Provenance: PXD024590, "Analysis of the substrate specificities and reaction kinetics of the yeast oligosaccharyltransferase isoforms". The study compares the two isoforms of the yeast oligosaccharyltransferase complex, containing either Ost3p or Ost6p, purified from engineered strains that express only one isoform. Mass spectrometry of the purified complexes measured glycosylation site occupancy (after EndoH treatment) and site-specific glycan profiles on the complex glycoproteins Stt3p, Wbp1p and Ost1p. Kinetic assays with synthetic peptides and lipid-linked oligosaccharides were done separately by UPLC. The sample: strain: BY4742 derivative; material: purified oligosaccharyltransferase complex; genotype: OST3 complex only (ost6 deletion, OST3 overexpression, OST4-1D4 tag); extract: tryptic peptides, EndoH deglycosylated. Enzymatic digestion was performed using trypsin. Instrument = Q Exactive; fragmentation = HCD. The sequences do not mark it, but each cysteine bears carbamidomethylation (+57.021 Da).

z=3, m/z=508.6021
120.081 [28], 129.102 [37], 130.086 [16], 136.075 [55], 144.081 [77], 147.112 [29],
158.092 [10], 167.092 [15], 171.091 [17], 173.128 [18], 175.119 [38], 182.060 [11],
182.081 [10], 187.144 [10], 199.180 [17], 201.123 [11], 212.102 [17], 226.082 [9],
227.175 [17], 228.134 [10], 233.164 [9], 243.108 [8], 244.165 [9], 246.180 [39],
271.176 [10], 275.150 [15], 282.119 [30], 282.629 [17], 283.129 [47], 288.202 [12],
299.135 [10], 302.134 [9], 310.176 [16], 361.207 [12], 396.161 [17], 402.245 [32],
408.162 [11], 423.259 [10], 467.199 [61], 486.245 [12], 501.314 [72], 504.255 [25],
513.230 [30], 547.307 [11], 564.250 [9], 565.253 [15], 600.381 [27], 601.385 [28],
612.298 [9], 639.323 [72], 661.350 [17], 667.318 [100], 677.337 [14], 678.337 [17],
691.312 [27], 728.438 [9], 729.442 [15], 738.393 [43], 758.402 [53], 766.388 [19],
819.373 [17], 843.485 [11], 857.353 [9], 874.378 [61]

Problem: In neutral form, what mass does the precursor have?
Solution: Subtract 1.00728 from the m/z and multiply the result by 3: 1522.784 Da.

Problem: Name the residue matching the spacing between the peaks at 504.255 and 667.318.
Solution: A difference of 163.063 is observed; it matches tyrosine (Y), residue mass 163.063.

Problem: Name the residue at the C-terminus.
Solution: That is lysine (K).

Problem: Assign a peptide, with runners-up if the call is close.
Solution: RYPSYVPNSVDVK, very strong, 99%

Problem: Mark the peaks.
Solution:
667.32	b5
639.32	a5
136.08	imm. Y
758.40	y7
738.39	a6
246.18	y2
129.10	y1-H2O
513.23	int PNSVD
147.11	y1
504.26	b4
766.39	b6
661.35	y6
130.09	y1-NH3
486.25	b4-H2O
361.21	y3
547.31	y5
299.14	int PNS
302.13	int SVD
612.30	int PNSVDV

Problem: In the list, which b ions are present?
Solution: b4, b5 and b6.